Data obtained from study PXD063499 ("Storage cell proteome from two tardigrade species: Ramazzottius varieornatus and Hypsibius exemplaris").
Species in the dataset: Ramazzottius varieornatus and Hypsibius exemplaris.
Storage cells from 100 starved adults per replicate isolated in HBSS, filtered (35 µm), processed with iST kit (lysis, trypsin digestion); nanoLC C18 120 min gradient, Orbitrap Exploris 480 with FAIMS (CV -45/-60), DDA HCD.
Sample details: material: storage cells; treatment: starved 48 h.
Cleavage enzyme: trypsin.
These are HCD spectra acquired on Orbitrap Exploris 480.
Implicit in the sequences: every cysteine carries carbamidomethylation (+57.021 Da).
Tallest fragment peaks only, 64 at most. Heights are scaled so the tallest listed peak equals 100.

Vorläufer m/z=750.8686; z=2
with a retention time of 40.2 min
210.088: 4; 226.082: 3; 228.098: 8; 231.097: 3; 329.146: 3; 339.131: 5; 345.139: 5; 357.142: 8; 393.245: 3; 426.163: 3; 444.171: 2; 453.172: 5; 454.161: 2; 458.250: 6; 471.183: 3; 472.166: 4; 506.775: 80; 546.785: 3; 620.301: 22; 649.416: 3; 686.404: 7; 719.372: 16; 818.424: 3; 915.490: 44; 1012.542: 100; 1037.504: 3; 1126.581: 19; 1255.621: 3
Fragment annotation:
620.301	y6+
719.372	y7+
818.424	y8+
915.490	y9+
458.250	y9++
1012.542	y10+
506.775	y10++
1126.581	y11+
1255.621	y12+
228.098	b3-H2O+
357.142	b4-H2O+
471.183	b5-H2O+
472.166	b5-NH3+
231.097	int. TE
345.139	int. TEN
Best match: GSTENPPVVGTEASR [firm]
Formula: C61H101N19O25
Calculated mass: 1499.7216 Da
Mass error: +0.7 ppm
Cleavages seen: 7 of 14
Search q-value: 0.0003
Source protein: Uncharacterized protein (RvY_14284-1, A0A1D1VQT6)
Position in protein: 5-19
Taxon: Ramazzottius varieornatus
Measured neutral mass: 1499.723 Da